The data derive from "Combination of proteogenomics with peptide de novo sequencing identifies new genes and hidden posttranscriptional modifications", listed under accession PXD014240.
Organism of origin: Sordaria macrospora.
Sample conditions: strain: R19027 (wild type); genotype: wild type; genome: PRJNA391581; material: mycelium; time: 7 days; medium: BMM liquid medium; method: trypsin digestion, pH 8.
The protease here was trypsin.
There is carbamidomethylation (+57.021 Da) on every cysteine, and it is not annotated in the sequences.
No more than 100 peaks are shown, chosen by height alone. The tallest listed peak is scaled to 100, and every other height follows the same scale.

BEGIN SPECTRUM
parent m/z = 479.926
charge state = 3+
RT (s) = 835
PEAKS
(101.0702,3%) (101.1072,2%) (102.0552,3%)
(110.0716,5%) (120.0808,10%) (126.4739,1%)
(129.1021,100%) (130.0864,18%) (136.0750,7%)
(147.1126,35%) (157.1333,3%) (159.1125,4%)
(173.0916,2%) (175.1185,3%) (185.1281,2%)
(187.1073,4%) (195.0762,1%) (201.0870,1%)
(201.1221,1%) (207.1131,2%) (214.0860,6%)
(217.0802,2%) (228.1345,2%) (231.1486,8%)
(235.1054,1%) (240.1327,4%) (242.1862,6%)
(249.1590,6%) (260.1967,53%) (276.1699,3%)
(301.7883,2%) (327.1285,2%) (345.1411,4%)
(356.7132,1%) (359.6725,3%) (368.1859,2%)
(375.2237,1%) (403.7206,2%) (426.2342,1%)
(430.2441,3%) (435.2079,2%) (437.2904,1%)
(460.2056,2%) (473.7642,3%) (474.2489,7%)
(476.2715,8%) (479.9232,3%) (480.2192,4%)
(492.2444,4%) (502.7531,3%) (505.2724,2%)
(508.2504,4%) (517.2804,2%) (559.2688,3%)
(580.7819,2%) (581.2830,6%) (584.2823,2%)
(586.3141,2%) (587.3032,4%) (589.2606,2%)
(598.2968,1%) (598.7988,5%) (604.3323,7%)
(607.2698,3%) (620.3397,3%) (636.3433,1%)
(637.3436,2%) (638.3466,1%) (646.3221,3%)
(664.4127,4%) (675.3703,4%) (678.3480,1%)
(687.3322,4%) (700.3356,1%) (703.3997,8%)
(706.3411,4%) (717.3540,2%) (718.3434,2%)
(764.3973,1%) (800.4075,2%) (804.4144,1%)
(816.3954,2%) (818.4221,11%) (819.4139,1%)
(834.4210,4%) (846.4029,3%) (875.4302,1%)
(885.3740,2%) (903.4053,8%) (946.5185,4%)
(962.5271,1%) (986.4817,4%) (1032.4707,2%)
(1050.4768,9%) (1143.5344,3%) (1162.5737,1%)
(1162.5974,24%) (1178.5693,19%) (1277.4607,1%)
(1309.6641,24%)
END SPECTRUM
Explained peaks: y1 +K = 147.1126 | y2 +I = 260.1967 | y3 +D = 375.2237 | y4 +T = 476.2715 | y5 +Q = 604.3323 | y6 +V = 703.3997 | y7 +D = 818.4221 | y8 +K = 946.5185 | y8 2+ = 473.7642 | y10 +SE = 1162.5974 | y11 +F = 1309.6641 | b2 +KF = 276.1699 | b4 +SE = 492.2444 | b5 +K = 620.3397 | b6 2+ +D = 368.1859 | b10 = 1178.5693 | b11 2+ +I = 646.3221 | y1-H2O = 129.1021 | y1-NH3 = 130.0864 | y2-H2O = 242.1862 | y5-H2O = 586.3141 | y5-NH3 = 587.3032 | y7-H2O = 800.4075 | b6-H2O = 717.3540 | b6-NH3 = 718.3434 | b6-NH3 2+ = 359.6725 | b10-H2O 2+ = 580.7819 | a1 = 101.1072 | precursor-NH3 3+ = 474.2489 | precursor 3+ = 479.9232 | int. FS-CO = 207.1131 | int. SE = 217.0802 | int. VQ = 228.1345 | int. FS = 235.1054 | int. QTD-H2O = 327.1285 | int. QTD = 345.1411 | int. SEKD = 460.2056 | imm(Q) = 101.0702 | imm(E) = 102.0552 | imm(F) = 120.0808
Top hit: KFSEKDVQTDIK [confident, 99%]
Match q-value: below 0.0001; Protein: Endoplasmic reticulum chaperone BiP (SMACR_06157, A0A8S8ZYZ2); Location: 113-124; Species: Sordaria macrospora